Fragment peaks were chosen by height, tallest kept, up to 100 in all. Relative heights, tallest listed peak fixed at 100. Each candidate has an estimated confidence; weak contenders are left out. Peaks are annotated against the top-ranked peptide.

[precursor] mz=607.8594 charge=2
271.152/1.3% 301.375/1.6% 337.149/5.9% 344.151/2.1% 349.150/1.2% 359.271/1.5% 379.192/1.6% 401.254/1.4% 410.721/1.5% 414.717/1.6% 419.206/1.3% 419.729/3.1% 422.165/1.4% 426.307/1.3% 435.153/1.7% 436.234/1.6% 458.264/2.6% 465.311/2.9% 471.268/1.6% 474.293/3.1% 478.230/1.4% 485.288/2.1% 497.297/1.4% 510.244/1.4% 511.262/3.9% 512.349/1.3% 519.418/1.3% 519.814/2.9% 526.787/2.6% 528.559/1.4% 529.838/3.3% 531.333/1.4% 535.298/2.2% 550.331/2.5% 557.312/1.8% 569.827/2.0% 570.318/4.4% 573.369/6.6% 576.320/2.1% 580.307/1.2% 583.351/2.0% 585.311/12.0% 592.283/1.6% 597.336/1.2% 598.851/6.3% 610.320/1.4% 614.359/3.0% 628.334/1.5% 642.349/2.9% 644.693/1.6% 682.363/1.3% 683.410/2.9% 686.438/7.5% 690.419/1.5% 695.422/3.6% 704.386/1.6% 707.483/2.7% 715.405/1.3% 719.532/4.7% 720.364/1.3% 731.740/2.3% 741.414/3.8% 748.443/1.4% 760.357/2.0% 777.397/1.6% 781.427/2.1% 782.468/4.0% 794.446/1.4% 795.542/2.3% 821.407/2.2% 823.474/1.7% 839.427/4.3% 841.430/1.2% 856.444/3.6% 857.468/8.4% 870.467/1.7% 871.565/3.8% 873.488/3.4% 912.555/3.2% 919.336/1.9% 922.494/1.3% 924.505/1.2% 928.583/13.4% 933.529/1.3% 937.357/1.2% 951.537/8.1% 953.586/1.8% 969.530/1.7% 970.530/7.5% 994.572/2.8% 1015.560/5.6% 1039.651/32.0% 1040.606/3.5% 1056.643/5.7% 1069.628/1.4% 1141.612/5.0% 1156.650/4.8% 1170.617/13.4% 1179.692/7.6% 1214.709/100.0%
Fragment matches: [(1214.709, "parent"), (928.583, "y_8"), (951.537, "b_9-H2O"), (686.438, "y_6"), (573.369, "y_5"), (598.851, "parent-H2O++"), (1056.643, "y_9"), (839.427, "b_8-NH3"), (511.262, "b_5-H2O"), (741.414, "b_7"), (871.565, "y_7"), (856.444, "b_8"), (419.729, "b_8-H2O++"), (474.293, "y_4"), (614.359, "a_6"), (642.349, "b_6"), (519.814, "y_9-H2O++"), (344.151, "b_4"), (969.530, "b_9"), (359.271, "y_3")]
First choice: GTQGK[+57.0215]IVDLVK, very likely
Mods: carbamidomethylation on K5; Cleavages seen: 8 of 10; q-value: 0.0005; From protein: Alpha-1-antitrypsin (SERPINA1, P01009); Location: 188-198; Precursor neutral mass: 1213.704 Da

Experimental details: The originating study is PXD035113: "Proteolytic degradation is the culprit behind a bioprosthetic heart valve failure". Organism(s): Homo sapiens. Protein digestion was performed with trypsin. Instrument | maXis.